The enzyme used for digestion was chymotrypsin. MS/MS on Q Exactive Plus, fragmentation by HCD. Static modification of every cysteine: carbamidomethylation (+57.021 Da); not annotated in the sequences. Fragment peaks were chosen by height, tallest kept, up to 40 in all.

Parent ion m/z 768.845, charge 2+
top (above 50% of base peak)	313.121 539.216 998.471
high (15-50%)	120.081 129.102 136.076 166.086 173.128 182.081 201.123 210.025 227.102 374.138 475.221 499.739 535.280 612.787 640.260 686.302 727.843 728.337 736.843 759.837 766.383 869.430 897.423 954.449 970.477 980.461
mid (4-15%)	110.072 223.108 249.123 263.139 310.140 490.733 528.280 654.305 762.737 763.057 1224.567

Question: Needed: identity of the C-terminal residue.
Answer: That is phenylalanine (F).

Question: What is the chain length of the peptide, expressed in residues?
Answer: Its length is 12 residues.

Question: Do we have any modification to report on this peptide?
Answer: Yes, modified as follows: oxidation on M11.

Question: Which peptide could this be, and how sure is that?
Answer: ERLETHMTPEM[Oxidation]F (0.99)

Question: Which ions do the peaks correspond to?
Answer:
mz,ion
539.216,y4
998.471,b8
313.121,y2
980.461,b8-H2O
374.138,int(PEM[Oxidation])
897.423,b7
736.843,prec-CH4SO++
766.383,b6
499.739,b8++
612.787,b10++
227.102,int(PE)
475.221,y4-CH4SO
640.260,y5
970.477,a8
759.837,prec-H2O++
686.302,b11++
166.086,y1
120.081,Imm-F
869.430,a7
1224.567,b10
528.280,b4
110.072,Imm-H
490.733,b8-H2O++
249.123,y2-CH4SO